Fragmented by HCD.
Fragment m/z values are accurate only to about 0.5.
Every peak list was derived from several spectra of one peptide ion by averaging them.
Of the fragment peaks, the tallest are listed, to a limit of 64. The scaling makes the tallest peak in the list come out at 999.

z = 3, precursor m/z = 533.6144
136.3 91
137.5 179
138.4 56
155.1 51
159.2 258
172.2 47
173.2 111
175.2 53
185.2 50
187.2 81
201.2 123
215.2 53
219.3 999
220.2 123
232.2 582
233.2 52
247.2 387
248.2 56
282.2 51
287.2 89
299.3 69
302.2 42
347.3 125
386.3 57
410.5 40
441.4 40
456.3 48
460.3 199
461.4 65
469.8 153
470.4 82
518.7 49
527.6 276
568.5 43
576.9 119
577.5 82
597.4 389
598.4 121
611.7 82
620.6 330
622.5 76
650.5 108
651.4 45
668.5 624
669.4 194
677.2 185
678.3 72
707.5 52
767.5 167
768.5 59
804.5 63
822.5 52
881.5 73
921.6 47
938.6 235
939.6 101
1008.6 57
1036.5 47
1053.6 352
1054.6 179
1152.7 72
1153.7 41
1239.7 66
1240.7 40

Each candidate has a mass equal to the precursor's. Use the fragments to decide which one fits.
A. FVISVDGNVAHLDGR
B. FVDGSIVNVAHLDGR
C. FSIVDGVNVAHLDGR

A fits best.

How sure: 0.99
Annotation: {"175.2": "y1", "215.2": "y2-NH3", "219.3": "a2", "232.2": "y2", "247.2": "b2", "299.3": "y5^2", "347.3": "y3", "441.4": "y8^2", "460.3": "y4", "461.4": "y4 M+1", "469.8": "y9^2", "527.6": "y10^2", "576.9": "y11^2", "597.4": "y5", "598.4": "y5 M+1", "620.6": "y12^2", "650.5": "y6-H2O", "668.5": "y6", "669.4": "y6 M+1", "677.2": "y13^2", "767.5": "y7", "768.5": "y7 M+1", "881.5": "y8", "921.6": "y9-NH3", "938.6": "y9", "939.6": "y9 M+1", "1053.6": "y10", "1054.6": "y10 M+1", "1152.7": "y11", "1153.7": "y11 M+1", "1239.7": "y12", "1240.7": "y12 M+1"}